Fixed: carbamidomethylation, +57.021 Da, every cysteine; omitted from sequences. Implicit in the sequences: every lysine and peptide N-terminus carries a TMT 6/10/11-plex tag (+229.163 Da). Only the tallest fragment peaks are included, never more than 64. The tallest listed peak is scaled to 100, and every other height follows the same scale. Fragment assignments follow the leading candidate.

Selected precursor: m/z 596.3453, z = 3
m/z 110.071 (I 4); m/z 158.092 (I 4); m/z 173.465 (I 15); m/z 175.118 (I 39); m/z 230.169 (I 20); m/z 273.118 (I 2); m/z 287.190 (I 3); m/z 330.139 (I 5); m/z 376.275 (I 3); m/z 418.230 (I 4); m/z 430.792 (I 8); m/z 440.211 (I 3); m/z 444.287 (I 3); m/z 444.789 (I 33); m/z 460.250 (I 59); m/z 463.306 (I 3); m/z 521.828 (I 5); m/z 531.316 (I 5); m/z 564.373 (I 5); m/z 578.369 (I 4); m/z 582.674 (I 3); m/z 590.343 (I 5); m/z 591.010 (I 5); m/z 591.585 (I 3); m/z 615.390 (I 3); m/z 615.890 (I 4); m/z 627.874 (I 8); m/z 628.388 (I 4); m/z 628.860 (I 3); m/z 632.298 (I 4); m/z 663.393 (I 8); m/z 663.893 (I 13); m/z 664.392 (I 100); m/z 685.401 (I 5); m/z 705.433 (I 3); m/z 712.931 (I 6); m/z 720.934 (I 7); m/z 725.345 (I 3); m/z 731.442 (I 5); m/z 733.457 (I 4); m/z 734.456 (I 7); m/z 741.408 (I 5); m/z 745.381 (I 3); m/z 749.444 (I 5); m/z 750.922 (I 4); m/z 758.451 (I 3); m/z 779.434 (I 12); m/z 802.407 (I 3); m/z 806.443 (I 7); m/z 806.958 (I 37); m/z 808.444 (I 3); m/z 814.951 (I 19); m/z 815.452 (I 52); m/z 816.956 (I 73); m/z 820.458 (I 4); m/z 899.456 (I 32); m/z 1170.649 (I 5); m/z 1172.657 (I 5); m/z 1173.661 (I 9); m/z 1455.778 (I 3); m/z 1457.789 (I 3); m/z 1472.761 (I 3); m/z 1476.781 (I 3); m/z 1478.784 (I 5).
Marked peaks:
* 175.118 = y1+ +R
* 460.250 = y4+ +IGD
* 632.298 = y6+ +GD
* 745.381 = y7+ +L
* 802.407 = y8+ +G
* 899.456 = y9+ +P
* 628.860 = y10++ +K
* 685.401 = y11++ +L
* 750.922 = y12++ +M
* 287.190 = b1+ +G
* 418.230 = b2+ +M
* 531.316 = b3+ +L
* 444.789 = b4++ +K
* 521.828 = b6++ +PG
* 578.369 = b7++ +L
* 664.392 = b9++ +GD
* 720.934 = b10++ +I
* 749.444 = b11++ +G
* 806.958 = b12++ +D
* 158.092 = y1-NH3+
* 273.118 = y2-NH3+
* 330.139 = y3-NH3+
* 590.343 = parent-H2O+++
* 440.211 = PGLGD internal
* 230.169 = intact tag
Suggested sequence: GMLKPGLGDIGDR, high
Modifications: only the fixed ones
Chemical formula: C72[13C]8H137N19[15N]2O22S
Bonds covered: 11 of 12
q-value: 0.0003
Neutral mass: 1786.014 Da
Residues the ladder does not order: G8-D9

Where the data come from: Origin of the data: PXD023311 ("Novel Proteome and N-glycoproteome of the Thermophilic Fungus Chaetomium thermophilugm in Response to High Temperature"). The sample analysed here came from Thermochaetoides thermophila. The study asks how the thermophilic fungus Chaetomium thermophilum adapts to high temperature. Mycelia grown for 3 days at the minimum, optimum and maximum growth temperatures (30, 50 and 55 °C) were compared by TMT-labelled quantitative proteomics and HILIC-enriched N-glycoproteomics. Proteolytic enzyme: trypsin. Instrument and fragmentation method: Q Exactive Plus, HCD.